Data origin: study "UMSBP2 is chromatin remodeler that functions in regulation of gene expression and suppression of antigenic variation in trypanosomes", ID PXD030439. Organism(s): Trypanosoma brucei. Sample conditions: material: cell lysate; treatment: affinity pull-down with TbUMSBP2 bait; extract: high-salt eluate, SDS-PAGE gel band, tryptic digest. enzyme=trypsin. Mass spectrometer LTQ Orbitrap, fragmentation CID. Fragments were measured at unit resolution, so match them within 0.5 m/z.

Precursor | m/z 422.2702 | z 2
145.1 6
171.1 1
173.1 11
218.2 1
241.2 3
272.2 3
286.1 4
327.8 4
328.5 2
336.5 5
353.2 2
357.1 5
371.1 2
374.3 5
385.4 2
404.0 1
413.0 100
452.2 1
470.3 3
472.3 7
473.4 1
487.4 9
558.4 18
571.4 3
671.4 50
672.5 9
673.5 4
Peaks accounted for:
  218.2 y2
  374.3 y4
  487.4 y5
  558.4 y6
  671.4 y7
  336.5 y7++
  173.1 b2
  286.1 b3
  145.1 a2
  413.0 parent-H2O++
  672.5 y7 isotope
Matches:
1. TALALGVAK - 99%
Formula: C38H70N10O11; Precursor mass error: +3.9 ppm; Share of listed intensity explained: 84%; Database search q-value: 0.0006; Source protein: RuvB-like helicase (Tb04.2L9.390, Q581V4); Species: Trypanosoma brucei